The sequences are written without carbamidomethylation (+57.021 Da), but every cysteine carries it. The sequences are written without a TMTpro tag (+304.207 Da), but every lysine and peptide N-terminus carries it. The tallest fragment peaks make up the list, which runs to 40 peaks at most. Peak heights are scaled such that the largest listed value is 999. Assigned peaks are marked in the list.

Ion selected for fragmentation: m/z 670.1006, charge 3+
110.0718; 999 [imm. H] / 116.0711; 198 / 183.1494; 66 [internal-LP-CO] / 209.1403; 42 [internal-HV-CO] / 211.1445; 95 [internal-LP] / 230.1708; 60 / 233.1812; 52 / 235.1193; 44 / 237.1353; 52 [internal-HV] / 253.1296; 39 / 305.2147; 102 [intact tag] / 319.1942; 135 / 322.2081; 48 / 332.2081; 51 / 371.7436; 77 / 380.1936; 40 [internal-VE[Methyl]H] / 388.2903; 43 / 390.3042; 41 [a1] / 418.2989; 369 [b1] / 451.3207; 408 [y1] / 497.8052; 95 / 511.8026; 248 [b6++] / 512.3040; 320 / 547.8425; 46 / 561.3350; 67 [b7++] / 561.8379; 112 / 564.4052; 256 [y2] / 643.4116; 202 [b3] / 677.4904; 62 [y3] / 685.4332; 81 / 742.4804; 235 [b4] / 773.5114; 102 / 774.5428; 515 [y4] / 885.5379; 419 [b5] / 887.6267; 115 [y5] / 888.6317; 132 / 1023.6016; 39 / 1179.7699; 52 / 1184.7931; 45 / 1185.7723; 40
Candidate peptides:
#1 LPQVE[Methyl]HVLPLLK | fairly high
Intensity explained: 71% | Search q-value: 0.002 | Species: Homo sapiens | Neutral mass: 2007.280 Da

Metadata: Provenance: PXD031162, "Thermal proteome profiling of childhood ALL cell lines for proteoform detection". Species sampled: Homo sapiens. Recorded for this sample: material: cells; health: childhood B cell precursor acute lymphoblastic leukemia; extract: soluble protein after heat treatment; fraction: 57. Cleaved with trypsin. MS/MS on Q Exactive HF, fragmentation by HCD.